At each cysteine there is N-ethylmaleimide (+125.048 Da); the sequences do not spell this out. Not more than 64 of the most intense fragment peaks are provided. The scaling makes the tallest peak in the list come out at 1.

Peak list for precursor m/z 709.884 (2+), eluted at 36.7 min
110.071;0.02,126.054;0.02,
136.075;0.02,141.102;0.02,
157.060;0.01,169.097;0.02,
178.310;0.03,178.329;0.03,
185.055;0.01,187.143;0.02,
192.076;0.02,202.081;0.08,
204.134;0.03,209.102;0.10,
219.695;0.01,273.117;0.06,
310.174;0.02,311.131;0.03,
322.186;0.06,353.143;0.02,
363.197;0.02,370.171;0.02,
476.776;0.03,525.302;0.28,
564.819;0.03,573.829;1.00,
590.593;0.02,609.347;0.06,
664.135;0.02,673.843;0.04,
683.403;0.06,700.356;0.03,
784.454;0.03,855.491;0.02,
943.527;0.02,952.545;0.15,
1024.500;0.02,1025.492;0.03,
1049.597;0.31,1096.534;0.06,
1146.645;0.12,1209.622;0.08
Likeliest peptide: SNAPPPATPAPTIGK - firm
Mods: none; Monoisotopic mass: 1417.7565 Da; Matched intensity: 77%; Backbone bonds with an ion: 8 of 14; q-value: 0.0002; Neutral mass: 1417.753 Da; Residues the ladder does not order: S1-N2, P9-I13, G14-K15
Fragment matches: 204.134 y2, 683.403 y7, 784.454 y8, 855.491 y9, 952.545 y10, 476.776 y10²⁺, 1049.597 y11, 525.302 y11²⁺, 1146.645 y12, 573.829 y12²⁺, 609.347 y13²⁺, 202.081 b2, 273.117 b3, 370.171 b4, 564.819 y12-H2O²⁺, 185.055 b2-NH3, 353.143 b4-NH3, 141.102 internal AP-CO, 169.097 internal AP

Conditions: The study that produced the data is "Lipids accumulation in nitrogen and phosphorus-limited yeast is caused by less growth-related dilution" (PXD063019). Organisms in this study: Yarrowia lipolytica and Rhodotorula toruloides. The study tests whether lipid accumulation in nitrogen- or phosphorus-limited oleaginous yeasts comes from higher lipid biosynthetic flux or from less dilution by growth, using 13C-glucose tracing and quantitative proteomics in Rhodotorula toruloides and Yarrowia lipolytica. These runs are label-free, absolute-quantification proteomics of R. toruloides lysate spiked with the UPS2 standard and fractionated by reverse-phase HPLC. Experimental condition: strain: IFO0880; material: cells; method: label-free data-dependent acquisition, Orbitrap Fusion Lumos. The digesting enzyme was trypsin. The technique used to fragment the peptides was HCD.